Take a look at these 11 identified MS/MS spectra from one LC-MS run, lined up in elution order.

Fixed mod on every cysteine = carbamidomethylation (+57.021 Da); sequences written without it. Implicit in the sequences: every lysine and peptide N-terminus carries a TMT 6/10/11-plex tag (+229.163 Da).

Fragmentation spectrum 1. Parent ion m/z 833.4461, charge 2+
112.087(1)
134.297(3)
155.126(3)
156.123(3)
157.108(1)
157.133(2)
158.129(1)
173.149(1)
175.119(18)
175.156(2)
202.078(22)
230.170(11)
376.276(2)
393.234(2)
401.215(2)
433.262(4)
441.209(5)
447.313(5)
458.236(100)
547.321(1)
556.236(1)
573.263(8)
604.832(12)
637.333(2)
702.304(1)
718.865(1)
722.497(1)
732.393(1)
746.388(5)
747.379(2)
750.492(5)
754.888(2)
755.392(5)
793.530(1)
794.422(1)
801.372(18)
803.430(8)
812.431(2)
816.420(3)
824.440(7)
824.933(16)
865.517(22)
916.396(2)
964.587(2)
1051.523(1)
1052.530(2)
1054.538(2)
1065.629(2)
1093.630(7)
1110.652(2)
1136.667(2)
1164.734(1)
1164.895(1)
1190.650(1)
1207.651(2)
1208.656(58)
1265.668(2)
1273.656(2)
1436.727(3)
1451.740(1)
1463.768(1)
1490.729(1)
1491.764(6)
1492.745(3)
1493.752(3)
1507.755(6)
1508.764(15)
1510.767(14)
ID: YKDVEDGPER, probability 99%
Elemental formula: C67[13C]8H118N16[15N]2O24; Calculated mass: 1664.8775 Da; Share of listed intensity explained: 70%
Ion assignments: 175.119 -> y1, 401.215 -> y3, 458.236 -> y4, 573.263 -> y5, 702.304 -> y6, 801.372 -> y7, 916.396 -> y8, 1273.656 -> y9, 637.333 -> y9²⁺, 393.234 -> b1, 750.492 -> b2, 865.517 -> b3, 964.587 -> b4, 1093.630 -> b5, 547.321 -> b5²⁺, 1208.656 -> b6, 604.832 -> b6²⁺, 1265.668 -> b7, 1491.764 -> b9, 746.388 -> b9²⁺, 157.108 -> y1-H2O, 441.209 -> y4-NH3, 556.236 -> y5-NH3, 1190.650 -> b6-H2O, 722.497 -> a2, 1065.629 -> a5, 824.440 -> parent-H2O²⁺, 824.933 -> parent-NH3²⁺, 112.087 -> imm(R-NH3), 230.170 -> intact tag

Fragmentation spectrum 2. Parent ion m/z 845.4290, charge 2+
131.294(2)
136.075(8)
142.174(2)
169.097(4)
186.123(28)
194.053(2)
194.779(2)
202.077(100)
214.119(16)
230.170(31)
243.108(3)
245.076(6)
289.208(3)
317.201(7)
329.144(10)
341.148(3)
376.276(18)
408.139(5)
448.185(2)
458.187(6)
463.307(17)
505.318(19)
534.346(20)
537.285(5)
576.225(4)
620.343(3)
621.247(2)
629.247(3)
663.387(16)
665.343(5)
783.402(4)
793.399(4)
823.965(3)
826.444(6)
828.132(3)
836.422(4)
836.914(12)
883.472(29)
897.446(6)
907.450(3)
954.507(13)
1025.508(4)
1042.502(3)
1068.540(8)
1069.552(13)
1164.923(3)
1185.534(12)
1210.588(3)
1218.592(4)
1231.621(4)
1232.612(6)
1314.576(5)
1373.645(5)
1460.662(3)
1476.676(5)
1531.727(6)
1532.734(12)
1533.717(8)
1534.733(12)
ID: SYGQQNYDEK, probability 99%
Elemental formula: C68[13C]8H114N16[15N]2O25; Calculated mass: 1688.8412 Da; Share of listed intensity explained: 30%
Ion assignments: 376.276 -> y1, 505.318 -> y2, 620.343 -> y3, 783.402 -> y4, 897.446 -> y5, 1025.508 -> y6, 1210.588 -> y8, 1373.645 -> y9, 317.201 -> b1, 537.285 -> b3, 665.343 -> b4, 793.399 -> b5, 907.450 -> b6, 1185.534 -> b8, 1314.576 -> b9, 289.208 -> a1, 836.422 -> parent-H2O²⁺, 836.914 -> parent-NH3²⁺, 408.139 -> int. YDE, 136.075 -> imm(Y), 230.170 -> intact tag

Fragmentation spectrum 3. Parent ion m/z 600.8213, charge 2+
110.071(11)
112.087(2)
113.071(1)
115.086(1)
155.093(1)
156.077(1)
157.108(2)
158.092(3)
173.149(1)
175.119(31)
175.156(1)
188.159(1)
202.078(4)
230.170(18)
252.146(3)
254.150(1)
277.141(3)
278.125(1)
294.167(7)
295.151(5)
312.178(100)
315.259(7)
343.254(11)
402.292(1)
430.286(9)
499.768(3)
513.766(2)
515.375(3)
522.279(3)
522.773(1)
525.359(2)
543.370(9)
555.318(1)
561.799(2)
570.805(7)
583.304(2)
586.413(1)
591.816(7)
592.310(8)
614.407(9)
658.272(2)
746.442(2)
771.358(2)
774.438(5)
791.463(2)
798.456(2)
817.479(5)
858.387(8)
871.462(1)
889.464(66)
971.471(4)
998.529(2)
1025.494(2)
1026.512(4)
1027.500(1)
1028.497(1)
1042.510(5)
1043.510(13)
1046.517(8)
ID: LSLACDHR, probability 99%
Elemental formula: C47[13C]4H86N15[15N]O15S; Calculated mass: 1199.6284 Da; Share of listed intensity explained: 79%
Ion assignments: 175.119 -> y1, 312.178 -> y2, 658.272 -> y5, 771.358 -> y6, 858.387 -> y7, 343.254 -> b1, 430.286 -> b2, 543.370 -> b3, 614.407 -> b4, 774.438 -> b5, 889.464 -> b6, 513.766 -> b7²⁺, 157.108 -> y1-H2O, 158.092 -> y1-NH3, 294.167 -> y2-H2O, 295.151 -> y2-NH3, 525.359 -> b3-H2O, 871.462 -> b6-H2O, 315.259 -> a1, 402.292 -> a2, 515.375 -> a3, 586.413 -> a4, 746.442 -> a5, 591.816 -> parent-H2O²⁺, 592.310 -> parent-NH3²⁺, 110.071 -> imm(H), 112.087 -> imm(R-NH3), 230.170 -> intact tag

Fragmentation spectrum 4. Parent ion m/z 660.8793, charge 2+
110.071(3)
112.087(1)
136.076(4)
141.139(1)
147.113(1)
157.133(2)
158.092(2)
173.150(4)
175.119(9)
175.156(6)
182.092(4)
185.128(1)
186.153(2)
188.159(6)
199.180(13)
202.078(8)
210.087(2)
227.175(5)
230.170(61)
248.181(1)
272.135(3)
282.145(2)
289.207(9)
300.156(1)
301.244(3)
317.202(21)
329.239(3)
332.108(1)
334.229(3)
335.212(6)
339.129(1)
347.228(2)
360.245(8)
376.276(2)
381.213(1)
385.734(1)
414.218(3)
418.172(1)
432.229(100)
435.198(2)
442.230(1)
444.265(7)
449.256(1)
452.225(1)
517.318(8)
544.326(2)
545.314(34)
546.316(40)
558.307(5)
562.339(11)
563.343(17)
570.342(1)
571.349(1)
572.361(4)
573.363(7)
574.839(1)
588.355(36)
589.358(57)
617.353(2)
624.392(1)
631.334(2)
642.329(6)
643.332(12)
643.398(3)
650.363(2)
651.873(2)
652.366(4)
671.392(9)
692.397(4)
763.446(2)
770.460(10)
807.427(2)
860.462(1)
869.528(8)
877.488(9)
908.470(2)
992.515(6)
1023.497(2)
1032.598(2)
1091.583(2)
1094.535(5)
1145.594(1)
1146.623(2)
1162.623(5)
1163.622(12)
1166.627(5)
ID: VDNIVVYNR, probability 90%
Elemental formula: C56[13C]4H98N15[15N]O17; Calculated mass: 1319.7400 Da; Share of listed intensity explained: 24%
Ion assignments: 175.119 -> y1, 452.225 -> y3, 650.363 -> y5, 763.446 -> y6, 877.488 -> y7, 992.515 -> y8, 329.239 -> b1, 444.265 -> b2, 558.307 -> b3, 671.392 -> b4, 770.460 -> b5, 869.528 -> b6, 1032.598 -> b7, 158.092 -> y1-NH3, 272.135 -> y2-NH3, 435.198 -> y3-NH3, 860.462 -> y7-NH3, 301.244 -> a1, 643.398 -> a4, 651.873 -> parent-H2O²⁺, 652.366 -> parent-NH3²⁺, 112.087 -> imm(R-NH3), 136.076 -> imm(Y), 230.170 -> intact tag

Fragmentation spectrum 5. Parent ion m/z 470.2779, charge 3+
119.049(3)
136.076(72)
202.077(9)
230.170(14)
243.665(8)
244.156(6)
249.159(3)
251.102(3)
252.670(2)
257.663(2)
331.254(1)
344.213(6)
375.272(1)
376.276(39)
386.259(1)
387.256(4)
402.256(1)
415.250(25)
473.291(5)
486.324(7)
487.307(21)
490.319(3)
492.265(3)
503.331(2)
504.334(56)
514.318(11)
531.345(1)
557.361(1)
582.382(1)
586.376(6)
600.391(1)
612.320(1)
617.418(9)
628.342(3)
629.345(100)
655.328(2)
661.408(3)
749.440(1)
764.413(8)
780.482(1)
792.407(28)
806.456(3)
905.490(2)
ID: NAVDYLQK, probability 99%
Elemental formula: C58[13C]8H107N13[15N]2O18; Calculated mass: 1407.8128 Da; Share of listed intensity explained: 86%
Ion assignments: 376.276 -> y1, 504.334 -> y2, 252.670 -> y2²⁺, 617.418 -> y3, 780.482 -> y4, 344.213 -> b1, 415.250 -> b2, 514.318 -> b3, 629.345 -> b4, 792.407 -> b5, 905.490 -> b6, 487.307 -> y2-NH3, 244.156 -> y2-NH3²⁺, 600.391 -> y3-NH3, 612.320 -> b4-NH3, 387.256 -> a2, 486.324 -> a3, 764.413 -> a5, 136.076 -> imm(Y), 230.170 -> intact tag

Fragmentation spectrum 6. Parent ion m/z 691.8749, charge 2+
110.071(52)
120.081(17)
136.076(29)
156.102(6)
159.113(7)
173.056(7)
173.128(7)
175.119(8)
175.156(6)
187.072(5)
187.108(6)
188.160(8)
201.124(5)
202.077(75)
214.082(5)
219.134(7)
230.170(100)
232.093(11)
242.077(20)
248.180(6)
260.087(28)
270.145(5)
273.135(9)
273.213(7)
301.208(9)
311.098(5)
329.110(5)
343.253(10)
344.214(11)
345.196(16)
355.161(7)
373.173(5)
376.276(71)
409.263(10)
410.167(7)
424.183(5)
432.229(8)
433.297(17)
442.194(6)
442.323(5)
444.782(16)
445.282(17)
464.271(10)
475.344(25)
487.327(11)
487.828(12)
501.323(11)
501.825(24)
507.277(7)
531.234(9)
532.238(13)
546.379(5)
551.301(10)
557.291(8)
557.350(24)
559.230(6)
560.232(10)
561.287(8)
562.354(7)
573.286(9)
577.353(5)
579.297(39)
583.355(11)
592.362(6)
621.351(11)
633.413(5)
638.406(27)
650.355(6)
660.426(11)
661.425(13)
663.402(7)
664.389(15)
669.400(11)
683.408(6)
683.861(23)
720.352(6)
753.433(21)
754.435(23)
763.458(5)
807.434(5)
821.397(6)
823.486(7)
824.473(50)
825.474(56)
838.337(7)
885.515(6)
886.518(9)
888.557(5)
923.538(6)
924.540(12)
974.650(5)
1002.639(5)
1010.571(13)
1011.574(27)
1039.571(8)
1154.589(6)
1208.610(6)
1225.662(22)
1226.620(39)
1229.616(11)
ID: DNNFTWK, probability 90%
Elemental formula: C58[13C]8H97N13[15N]2O17; Calculated mass: 1381.7396 Da; Share of listed intensity explained: 17%
Ion assignments: 376.276 -> y1, 562.354 -> y2, 663.402 -> y3, 345.196 -> b1, 573.286 -> b3, 720.352 -> b4, 821.397 -> b5, 120.081 -> imm(F), 230.170 -> intact tag

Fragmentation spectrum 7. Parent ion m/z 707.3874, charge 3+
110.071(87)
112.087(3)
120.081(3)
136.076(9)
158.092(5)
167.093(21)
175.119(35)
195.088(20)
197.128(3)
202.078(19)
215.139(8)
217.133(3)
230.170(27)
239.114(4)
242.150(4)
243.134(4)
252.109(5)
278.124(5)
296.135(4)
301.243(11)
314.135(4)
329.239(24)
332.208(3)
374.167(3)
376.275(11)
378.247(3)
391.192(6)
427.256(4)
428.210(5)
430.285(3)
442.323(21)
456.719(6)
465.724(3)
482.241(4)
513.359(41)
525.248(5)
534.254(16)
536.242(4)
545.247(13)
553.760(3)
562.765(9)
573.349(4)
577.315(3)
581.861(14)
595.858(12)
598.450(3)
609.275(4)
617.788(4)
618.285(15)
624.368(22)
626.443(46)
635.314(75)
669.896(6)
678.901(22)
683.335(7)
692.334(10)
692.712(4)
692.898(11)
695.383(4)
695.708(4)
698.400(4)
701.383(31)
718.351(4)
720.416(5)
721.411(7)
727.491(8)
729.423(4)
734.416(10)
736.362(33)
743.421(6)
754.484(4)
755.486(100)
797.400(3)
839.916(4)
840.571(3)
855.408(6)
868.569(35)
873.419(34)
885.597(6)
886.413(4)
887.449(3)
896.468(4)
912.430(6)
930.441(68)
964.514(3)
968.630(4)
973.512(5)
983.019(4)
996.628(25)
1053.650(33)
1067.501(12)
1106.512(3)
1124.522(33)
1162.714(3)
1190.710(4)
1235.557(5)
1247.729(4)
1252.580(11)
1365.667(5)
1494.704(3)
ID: VIALELQGHGHTPFSER, probability 99%
Elemental formula: C92[13C]4H151N26[15N]O27; Calculated mass: 2119.1377 Da; Share of listed intensity explained: 85%
Ion assignments: 175.119 -> y1, 391.192 -> y3, 635.314 -> y5, 736.362 -> y6, 873.419 -> y7, 930.441 -> y8, 465.724 -> y8²⁺, 1067.501 -> y9, 534.254 -> y9²⁺, 1124.522 -> y10, 562.765 -> y10²⁺, 1252.580 -> y11, 1365.667 -> y12, 683.335 -> y12²⁺, 1494.704 -> y13, 839.916 -> y15²⁺, 329.239 -> b1, 442.323 -> b2, 513.359 -> b3, 626.443 -> b4, 755.486 -> b5, 868.569 -> b6, 996.628 -> b7, 1053.650 -> b8, 1190.710 -> b9, 595.858 -> b9²⁺, 1247.729 -> b10, 624.368 -> b10²⁺, 692.898 -> b11²⁺, 743.421 -> b12²⁺, 973.512 -> b16²⁺, 158.092 -> y1-NH3, 374.167 -> y3-NH3, 618.285 -> y5-NH3, 718.351 -> y6-H2O, 855.408 -> y7-H2O, 428.210 -> y7-H2O²⁺, 912.430 -> y8-H2O, 456.719 -> y8-H2O²⁺, 525.248 -> y9-H2O²⁺, 1106.512 -> y10-H2O, 553.760 -> y10-H2O²⁺, 1235.557 -> y11-NH3, 617.788 -> y11-H2O²⁺, 887.449 -> y16-H2O²⁺, 734.416 -> b12-H2O²⁺, 964.514 -> b16-H2O²⁺, 301.243 -> a1, 598.450 -> a4, 727.491 -> a5, 840.571 -> a6, 968.630 -> a7, 1162.714 -> a9, 701.383 -> parent-H2O³⁺, 167.093 -> int. GH-CO, 195.088 -> int. GH, 215.139 -> int. LE-CO, 239.114 -> int. HT, 242.150 -> int. LQ, 243.134 -> int. LE, 252.109 -> int. GHG, 278.124 -> int. GHT-H2O, 296.135 -> int. GHT, 427.256 -> int. IALE, 110.071 -> imm(H), 112.087 -> imm(R-NH3), 120.081 -> imm(F), 230.170 -> intact tag

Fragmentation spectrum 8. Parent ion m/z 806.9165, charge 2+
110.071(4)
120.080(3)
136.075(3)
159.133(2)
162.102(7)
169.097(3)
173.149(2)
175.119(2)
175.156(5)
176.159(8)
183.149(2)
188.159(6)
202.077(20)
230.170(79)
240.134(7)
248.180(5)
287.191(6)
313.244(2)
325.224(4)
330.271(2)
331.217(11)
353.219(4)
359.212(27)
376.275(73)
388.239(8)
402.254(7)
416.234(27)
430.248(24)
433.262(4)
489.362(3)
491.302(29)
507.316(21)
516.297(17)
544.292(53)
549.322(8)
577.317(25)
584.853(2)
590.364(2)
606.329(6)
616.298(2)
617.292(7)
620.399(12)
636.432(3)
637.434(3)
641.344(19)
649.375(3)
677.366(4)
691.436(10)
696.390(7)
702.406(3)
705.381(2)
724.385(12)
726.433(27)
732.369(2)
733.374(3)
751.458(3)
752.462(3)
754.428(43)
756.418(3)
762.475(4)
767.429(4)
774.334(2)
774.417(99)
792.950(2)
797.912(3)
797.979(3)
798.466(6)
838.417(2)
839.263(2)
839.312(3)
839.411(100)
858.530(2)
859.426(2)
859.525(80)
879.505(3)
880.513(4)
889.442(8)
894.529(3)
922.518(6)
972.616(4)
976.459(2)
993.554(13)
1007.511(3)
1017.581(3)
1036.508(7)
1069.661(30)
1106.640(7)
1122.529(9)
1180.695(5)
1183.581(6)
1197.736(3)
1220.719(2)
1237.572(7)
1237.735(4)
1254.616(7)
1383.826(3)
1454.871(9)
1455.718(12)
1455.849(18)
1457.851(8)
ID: EAFFDPADDK, probability 99%
Elemental formula: C68[13C]8H111N13[15N]2O23; Calculated mass: 1611.8186 Da; Share of listed intensity explained: 47%
Ion assignments: 376.275 -> y1, 491.302 -> y2, 606.329 -> y3, 677.366 -> y4, 774.417 -> y5, 889.442 -> y6, 1036.508 -> y7, 1183.581 -> y8, 1254.616 -> y9, 359.212 -> b1, 430.248 -> b2, 577.317 -> b3, 724.385 -> b4, 839.411 -> b5, 1007.511 -> b7, 1122.529 -> b8, 331.217 -> a1, 402.254 -> a2, 549.322 -> a3, 696.390 -> a4, 797.912 -> parent-H2O²⁺, 169.097 -> int. PA, 120.080 -> imm(F), 230.170 -> intact tag

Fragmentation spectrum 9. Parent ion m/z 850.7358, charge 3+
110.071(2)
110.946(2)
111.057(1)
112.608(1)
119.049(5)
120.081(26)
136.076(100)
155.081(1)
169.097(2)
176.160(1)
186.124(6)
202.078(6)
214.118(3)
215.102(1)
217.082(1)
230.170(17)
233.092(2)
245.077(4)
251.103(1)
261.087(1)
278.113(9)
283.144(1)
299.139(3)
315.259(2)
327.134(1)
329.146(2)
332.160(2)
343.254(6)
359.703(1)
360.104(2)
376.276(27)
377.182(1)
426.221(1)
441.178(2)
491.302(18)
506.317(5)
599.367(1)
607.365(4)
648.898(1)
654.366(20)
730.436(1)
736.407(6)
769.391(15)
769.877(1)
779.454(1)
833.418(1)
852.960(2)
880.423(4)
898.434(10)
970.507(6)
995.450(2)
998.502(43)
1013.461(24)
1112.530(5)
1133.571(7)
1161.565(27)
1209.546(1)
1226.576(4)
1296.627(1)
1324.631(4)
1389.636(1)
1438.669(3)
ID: LYTEDFYYNVDEDYDK, probability 99%
Elemental formula: C112[13C]8H166N20[15N]2O39; Calculated mass: 2549.1892 Da; Share of listed intensity explained: 92%
Ion assignments: 376.276 -> y1, 491.302 -> y2, 654.366 -> y3, 769.391 -> y4, 898.434 -> y5, 1013.461 -> y6, 1112.530 -> y7, 1226.576 -> y8, 1389.636 -> y9, 343.254 -> b1, 506.317 -> b2, 607.365 -> b3, 736.407 -> b4, 998.502 -> b6, 1161.565 -> b7, 1324.631 -> b8, 1438.669 -> b9, 880.423 -> y5-H2O, 995.450 -> y6-H2O, 1209.546 -> y8-NH3, 833.418 -> b5-H2O, 315.259 -> a1, 970.507 -> a6, 1133.571 -> a7, 1296.627 -> a8, 186.124 -> int. NV-CO, 214.118 -> int. NV, 215.102 -> int. VD, 217.082 -> int. ED-CO, 245.077 -> int. ED, 278.113 -> int. YN, 299.139 -> int. YY-CO, 327.134 -> int. YY, 329.146 -> int. NVD, 360.104 -> int. DED, 377.182 -> int. YNV, 441.178 -> int. YYN, 120.081 -> imm(F), 136.076 -> imm(Y), 230.170 -> intact tag

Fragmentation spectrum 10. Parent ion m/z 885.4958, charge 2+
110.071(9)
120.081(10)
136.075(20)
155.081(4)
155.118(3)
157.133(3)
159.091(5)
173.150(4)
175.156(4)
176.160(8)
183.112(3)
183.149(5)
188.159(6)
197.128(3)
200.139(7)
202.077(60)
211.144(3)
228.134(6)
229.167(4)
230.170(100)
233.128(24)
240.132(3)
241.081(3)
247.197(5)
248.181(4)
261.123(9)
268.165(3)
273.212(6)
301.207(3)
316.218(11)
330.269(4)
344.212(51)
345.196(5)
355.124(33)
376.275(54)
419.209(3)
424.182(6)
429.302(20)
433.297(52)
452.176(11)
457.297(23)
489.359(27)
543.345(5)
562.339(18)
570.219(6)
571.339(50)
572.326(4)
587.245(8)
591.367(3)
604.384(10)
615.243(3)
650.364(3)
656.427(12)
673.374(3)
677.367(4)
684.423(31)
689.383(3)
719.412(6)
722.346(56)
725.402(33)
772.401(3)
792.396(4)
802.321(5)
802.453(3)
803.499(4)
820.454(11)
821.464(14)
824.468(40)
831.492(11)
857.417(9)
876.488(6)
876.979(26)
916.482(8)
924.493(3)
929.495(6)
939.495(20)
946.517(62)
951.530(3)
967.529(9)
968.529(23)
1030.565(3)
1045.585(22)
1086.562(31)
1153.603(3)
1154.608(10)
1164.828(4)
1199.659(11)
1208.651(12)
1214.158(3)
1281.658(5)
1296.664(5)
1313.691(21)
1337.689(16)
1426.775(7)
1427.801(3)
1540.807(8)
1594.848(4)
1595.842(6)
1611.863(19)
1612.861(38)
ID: NINLFDVYEGK, probability 99%
Elemental formula: C76[13C]8H130N16[15N]2O23; Calculated mass: 1768.9765 Da; Share of listed intensity explained: 58%
Ion assignments: 376.275 -> y1, 433.297 -> y2, 562.339 -> y3, 725.402 -> y4, 824.468 -> y5, 939.495 -> y6, 1086.562 -> y7, 1199.659 -> y8, 1313.691 -> y9, 1426.775 -> y10, 344.212 -> b1, 457.297 -> b2, 571.339 -> b3, 684.423 -> b4, 831.492 -> b5, 946.517 -> b6, 1045.585 -> b7, 1208.651 -> b8, 1337.689 -> b9, 1296.664 -> y9-NH3, 929.495 -> b6-NH3, 316.218 -> a1, 429.302 -> a2, 543.345 -> a3, 656.427 -> a4, 803.499 -> a5, 876.488 -> parent-H2O²⁺, 876.979 -> parent-NH3²⁺, 200.139 -> int. IN-CO, 228.134 -> int. IN, 120.081 -> imm(F), 136.075 -> imm(Y), 230.170 -> intact tag

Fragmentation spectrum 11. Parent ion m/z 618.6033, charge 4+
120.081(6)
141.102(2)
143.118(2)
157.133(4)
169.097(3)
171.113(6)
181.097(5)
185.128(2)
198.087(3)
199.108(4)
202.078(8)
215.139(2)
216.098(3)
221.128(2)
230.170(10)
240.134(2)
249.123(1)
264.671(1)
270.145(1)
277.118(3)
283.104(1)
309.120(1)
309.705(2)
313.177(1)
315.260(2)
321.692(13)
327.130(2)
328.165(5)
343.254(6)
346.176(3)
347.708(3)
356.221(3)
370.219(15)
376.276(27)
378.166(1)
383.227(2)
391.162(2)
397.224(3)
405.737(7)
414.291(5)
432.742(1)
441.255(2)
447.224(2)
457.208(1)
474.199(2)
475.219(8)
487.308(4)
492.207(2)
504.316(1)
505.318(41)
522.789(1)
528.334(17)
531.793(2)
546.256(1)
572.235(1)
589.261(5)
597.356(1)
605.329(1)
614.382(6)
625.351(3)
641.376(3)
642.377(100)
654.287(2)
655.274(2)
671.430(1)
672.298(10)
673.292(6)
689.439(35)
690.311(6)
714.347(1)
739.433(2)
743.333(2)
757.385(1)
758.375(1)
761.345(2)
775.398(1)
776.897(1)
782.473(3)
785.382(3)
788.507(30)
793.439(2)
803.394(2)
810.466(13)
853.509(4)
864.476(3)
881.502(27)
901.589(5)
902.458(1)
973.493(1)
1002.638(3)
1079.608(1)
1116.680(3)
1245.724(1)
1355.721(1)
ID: IANNPAAPTFENTIVALEK, probability 99%
Elemental formula: C106[13C]8H185N25[15N]2O33; Calculated mass: 2470.3837 Da; Share of listed intensity explained: 79%
Ion assignments: 376.276 -> y1, 505.318 -> y2, 309.705 -> y3²⁺, 689.439 -> y4, 788.507 -> y5, 901.589 -> y6, 1002.638 -> y7, 1116.680 -> y8, 1245.724 -> y9, 343.254 -> b1, 414.291 -> b2, 528.334 -> b3, 642.377 -> b4, 739.433 -> b5, 810.466 -> b6, 881.502 -> b7, 1079.608 -> b9, 1355.721 -> b11, 487.308 -> y2-H2O, 671.430 -> y4-H2O, 625.351 -> b4-NH3, 793.439 -> b6-NH3, 864.476 -> b7-NH3, 315.260 -> a1, 614.382 -> a4, 782.473 -> a6, 853.509 -> a7, 141.102 -> int. PA-CO, 143.118 -> int. VA-CO, 157.133 -> int. AL-CO, 169.097 -> int. PA, 171.113 -> int. VA, 181.097 -> int. PT-H2O, 185.128 -> int. AL, 198.087 -> int. NT-H2O, 199.108 -> int. PT, 215.139 -> int. TI, 216.098 -> int. NT, 221.128 -> int. TF-CO, 240.134 -> int. PAA, 249.123 -> int. TF, 270.145 -> int. APT, 277.118 -> int. FE, 328.165 -> int. PTF-H2O, 346.176 -> int. PTF, 378.166 -> int. TFE, 391.162 -> int. FEN, 475.219 -> int. PTFE, 492.207 -> int. TFEN, 589.261 -> int. PTFEN, 690.311 -> int. PTFENT, 120.081 -> imm(F), 230.170 -> intact tag

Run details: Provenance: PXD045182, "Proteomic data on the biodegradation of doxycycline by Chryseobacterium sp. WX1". Sample from Chryseobacterium sp. P567. Conditions of this sample: strain: WX1; material: cells; time: 24 h; medium: doxycycline degradation medium. Digestion: trypsin. The fragmentation method was HCD, and the measurements were made on Orbitrap Exploris 480.